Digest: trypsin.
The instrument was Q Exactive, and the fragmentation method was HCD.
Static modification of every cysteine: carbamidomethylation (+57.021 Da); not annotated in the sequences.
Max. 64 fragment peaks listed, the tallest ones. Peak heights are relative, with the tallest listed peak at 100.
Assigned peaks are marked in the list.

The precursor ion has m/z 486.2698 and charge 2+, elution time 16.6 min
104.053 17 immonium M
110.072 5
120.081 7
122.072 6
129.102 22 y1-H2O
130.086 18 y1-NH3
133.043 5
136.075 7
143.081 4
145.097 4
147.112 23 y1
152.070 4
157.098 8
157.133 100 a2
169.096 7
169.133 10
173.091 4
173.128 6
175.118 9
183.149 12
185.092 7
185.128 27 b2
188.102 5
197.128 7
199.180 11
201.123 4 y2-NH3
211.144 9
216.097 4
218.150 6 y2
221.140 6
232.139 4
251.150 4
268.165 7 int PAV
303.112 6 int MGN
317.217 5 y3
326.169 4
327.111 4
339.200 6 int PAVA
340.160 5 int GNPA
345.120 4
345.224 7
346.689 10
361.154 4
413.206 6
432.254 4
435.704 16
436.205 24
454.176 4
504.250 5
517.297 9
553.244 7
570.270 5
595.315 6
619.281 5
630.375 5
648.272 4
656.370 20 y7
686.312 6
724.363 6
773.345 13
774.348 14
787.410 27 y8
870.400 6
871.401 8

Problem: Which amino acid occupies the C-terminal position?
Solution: K, lysine.

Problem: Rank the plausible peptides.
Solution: AIMGNPAVAK, 0.99

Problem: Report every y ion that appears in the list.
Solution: y1, y2, y3, y7 and y8.

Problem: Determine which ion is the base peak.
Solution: That's a2 at m/z 157.133, in other words the first 2 residues (AI), charge 1+, minus CO.

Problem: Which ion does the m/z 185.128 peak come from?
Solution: The ion b2 gives the peak at m/z 185.128; it corresponds to the first 2 residues (AI), charge 1+.

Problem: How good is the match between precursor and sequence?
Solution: The calculated m/z equals 486.2708; accordingly, the error equals -2.0 ppm.